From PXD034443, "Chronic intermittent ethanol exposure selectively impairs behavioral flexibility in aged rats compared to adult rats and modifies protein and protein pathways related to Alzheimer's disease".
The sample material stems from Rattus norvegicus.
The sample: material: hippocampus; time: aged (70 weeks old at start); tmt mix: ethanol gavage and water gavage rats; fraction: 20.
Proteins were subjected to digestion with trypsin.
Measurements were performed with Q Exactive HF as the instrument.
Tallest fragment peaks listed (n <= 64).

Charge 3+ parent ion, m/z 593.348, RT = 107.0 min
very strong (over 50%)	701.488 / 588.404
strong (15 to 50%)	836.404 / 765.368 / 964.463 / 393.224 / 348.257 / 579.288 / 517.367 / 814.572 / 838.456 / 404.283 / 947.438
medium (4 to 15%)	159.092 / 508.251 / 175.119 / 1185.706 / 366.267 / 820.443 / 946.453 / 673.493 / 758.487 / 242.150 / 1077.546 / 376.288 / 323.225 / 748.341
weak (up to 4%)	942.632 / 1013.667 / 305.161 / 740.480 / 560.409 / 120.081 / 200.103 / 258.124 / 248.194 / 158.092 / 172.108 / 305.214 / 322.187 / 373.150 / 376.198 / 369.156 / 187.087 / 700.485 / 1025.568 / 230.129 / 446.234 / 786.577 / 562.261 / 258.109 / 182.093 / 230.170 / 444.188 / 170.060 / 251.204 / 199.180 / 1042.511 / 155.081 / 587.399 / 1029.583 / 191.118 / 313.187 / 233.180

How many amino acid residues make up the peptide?
13 residues in total.

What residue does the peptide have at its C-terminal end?
Arginine, R.

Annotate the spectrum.
y1	175.119
y2	322.187
y3	393.224
y4	508.251
y5	579.288
y6	765.368
y7	836.404
y8	964.463
y9	1077.546
b1	404.283
b2	517.367
b3	588.404
b4	701.488
b5	814.572
b6	942.632
b7	1013.667
y1-NH3	158.092
y2-NH3	305.161
y3-NH3	376.198
y5-NH3	562.261
y6-NH3	748.341
y8-H2O	946.453
y8-NH3	947.438
a1	376.288
a3	560.409
a4	673.493
a5	786.577
int QA-CO	172.108
int QA	200.103
int AW-CO	230.129
int IQ	242.150
int ADA	258.109
int AW	258.124
int IQA	313.187
int WAD	373.150
int AWAD	444.188
imm F	120.081
imm W	159.092
intact tag	305.214

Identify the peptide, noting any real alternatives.
(+304.21)-VLALIQAWADAFR
How sure: 99%

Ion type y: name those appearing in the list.
y1, y2, y3, y4, y5, y6, y7, y8 and y9.